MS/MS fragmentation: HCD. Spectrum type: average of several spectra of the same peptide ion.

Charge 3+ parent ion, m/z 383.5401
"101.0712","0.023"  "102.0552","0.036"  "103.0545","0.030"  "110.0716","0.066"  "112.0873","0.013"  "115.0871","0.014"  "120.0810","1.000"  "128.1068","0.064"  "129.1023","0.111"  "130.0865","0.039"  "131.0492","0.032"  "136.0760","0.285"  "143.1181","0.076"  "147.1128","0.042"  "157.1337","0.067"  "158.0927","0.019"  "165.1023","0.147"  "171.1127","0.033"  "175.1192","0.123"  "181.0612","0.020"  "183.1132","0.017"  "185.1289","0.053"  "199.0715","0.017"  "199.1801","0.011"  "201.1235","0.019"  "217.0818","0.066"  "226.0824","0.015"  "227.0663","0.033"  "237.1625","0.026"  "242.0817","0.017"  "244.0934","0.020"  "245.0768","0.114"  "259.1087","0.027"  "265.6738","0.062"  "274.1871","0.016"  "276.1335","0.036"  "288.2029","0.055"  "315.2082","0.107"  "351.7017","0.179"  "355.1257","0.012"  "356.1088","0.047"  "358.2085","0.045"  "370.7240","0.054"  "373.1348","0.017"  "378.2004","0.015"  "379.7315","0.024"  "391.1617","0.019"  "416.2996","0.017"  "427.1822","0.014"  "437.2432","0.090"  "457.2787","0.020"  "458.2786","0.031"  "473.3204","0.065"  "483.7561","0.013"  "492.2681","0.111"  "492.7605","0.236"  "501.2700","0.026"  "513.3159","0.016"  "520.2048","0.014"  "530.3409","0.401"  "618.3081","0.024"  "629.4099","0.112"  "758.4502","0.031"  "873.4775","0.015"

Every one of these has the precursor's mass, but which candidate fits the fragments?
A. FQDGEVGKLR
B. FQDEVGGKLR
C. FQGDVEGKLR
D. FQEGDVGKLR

FQDEVGGKLR, option B. Matches among the b and y ions: 12 for A, 17 for B, 9 for C and 9 for D.

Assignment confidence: very strong
Fragment annotation:
- 175.1192: y1
- 288.2029: y2
- 416.2996: y3
- 473.3204: y4
- 237.1625: y4++
- 530.3409: y5
- 265.6738: y5++
- 629.4099: y6
- 315.2082: y6++
- 758.4502: y7
- 379.7315: y7++
- 873.4775: y8
- 437.2432: y8++
- 501.2700: y9++
- 276.1335: b2
- 391.1617: b3
- 520.2048: b4
- 158.0927: y1-NH3
- 513.3159: y5-NH3
- 370.7240: y7-H2O++
- 492.2681: y9-H2O++
- 492.7605: y9-NH3++
- 259.1087: b2-NH3
- 217.0818: internal DE-CO
- 227.0663: internal DE-H2O
- 244.0934: internal QD
- 245.0768: internal DE
- 355.1257: internal QDE-H2O
- 373.1348: internal QDE
- 101.0712: imm. Q
- 102.0552: imm. E
- 112.0873: imm. R-NH3
- 120.0810: imm. F